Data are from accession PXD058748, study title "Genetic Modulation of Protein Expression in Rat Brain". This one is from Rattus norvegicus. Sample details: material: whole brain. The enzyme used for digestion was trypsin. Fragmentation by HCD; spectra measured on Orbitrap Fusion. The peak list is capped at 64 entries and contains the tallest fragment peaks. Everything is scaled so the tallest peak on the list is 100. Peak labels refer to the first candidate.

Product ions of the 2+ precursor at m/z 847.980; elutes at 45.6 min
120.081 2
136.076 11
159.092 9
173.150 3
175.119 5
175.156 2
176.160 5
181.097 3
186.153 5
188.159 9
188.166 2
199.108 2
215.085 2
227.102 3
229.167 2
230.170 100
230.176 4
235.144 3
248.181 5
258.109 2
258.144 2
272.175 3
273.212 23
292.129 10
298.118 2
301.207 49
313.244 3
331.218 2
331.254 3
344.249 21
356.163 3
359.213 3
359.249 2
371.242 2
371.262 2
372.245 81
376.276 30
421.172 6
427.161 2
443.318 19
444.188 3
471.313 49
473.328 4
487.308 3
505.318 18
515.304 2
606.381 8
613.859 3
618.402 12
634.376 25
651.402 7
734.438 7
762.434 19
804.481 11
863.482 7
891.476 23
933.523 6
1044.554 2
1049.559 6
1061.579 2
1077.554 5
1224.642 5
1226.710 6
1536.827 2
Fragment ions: 376.276 -> y1 +K(+229.16) | 505.318 -> y2 +E | 618.402 -> y3 +L | 804.481 -> y4 +W | 933.523 -> y5 +E | 1061.579 -> y6 +Q | 1224.642 -> y7 +Y | 301.207 -> b1 +(+229.16)-A | 372.245 -> b2 +A | 471.313 -> b3 +V | 634.376 -> b4 +Y | 762.434 -> b5 +Q | 891.476 -> b6 +E | 1077.554 -> b7 +W | 359.249 -> y1-NH3 | 487.308 -> y2-H2O | 1044.554 -> y6-NH3 | 273.212 -> a1 | 344.249 -> a2 | 443.318 -> a3 | 606.381 -> a4 | 734.438 -> a5 | 863.482 -> a6 | 1049.559 -> a7 | 258.109 -> int QE | 292.129 -> int YQ | 421.172 -> int YQE | 444.188 -> int QEW | 136.076 -> Y immonium | 159.092 -> W immonium | 230.170 -> intact tag
Top candidate: (+229.16)-AAVYQEWLEK(+229.16)
Probability: 0.99
Molecular formula: C74[13C]8H125N15[15N]2O21; Share of listed intensity explained: 84%; Cleavages seen: 9 of 9; Measured neutral mass: 1693.945 Da; Residues whose order the peaks leave open: none